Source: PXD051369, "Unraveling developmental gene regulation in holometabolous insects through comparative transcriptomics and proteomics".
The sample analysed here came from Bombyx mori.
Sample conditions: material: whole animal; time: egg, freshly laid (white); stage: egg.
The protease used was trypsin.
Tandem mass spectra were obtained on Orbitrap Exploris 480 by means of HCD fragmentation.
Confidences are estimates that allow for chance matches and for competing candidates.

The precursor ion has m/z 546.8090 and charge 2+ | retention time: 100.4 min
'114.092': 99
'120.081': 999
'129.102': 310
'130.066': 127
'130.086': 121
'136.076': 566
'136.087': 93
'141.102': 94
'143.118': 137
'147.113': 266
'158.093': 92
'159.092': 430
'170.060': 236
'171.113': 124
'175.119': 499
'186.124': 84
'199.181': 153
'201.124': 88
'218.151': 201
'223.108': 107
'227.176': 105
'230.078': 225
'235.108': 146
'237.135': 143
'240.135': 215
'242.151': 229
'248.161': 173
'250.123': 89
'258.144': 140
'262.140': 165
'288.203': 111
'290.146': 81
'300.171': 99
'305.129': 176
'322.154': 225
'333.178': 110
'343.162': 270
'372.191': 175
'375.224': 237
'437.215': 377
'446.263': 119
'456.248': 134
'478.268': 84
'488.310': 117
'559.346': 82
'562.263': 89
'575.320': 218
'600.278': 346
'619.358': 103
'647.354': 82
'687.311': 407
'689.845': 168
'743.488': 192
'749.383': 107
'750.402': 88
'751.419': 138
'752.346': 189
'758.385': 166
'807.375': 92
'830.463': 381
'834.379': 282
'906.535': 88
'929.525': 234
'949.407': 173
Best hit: WYALILDAK
Assignment confidence: very strong, 99%
Mods: none; Calculated monoisotopic mass: 1091.6015 Da; Intensity explained: 23%; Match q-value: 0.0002; Observed mass: 1091.603 Da
Annotated peaks: 129.10 y_1-H2O; 130.09 y_1-NH3; 136.08 immonium Y; 147.11 y_1; 159.09 immonium W; 201.12 y_2-NH3; 218.15 y_2; 322.15 a_2; 333.18 y_3; 446.26 y_4; 559.35 y_5; 619.36 a_5; 647.35 b_5; 906.54 y_8